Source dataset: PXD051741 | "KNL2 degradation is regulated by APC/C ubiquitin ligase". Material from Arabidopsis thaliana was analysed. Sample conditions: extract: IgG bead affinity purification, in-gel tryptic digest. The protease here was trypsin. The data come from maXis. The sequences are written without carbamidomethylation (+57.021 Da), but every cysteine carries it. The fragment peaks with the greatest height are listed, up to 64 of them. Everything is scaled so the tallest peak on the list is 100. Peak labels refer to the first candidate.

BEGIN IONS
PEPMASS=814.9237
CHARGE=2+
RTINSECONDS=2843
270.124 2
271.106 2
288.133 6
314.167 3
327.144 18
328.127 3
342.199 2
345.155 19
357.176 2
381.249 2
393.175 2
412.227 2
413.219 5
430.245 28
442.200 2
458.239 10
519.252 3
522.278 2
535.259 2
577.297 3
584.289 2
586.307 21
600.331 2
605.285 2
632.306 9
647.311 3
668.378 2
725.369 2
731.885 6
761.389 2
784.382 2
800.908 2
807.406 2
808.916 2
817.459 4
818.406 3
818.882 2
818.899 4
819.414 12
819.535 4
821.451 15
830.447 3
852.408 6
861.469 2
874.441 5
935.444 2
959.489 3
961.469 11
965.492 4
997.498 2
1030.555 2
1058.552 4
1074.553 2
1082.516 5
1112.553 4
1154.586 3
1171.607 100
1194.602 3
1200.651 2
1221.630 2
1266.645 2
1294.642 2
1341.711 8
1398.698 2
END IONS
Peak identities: 519.252 y4, 647.311 y5, 874.441 y7, 961.469 y8, 1074.553 y9, 1171.607 y10, 586.307 y10^2, 1341.711 y12, 288.133 b2, 345.155 b3, 458.239 b4, 668.378 b6, 1154.586 y10-NH3, 577.297 y10-H2O^2, 270.124 b2-H2O, 327.144 b3-H2O, 1221.630 b11-NH3, 430.245 a4, 381.249 internal GIPL
Sequence: WTGIPLSNLQQSER - 99%
Modifications: none
Calculated mass: 1627.8318 Da
Mass error: +0.6 ppm
Share of listed intensity explained: 63%
Bond coverage: 8 of 13
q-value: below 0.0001
Stretches of unproven order: W1-T2, N8-L9, Q11-R14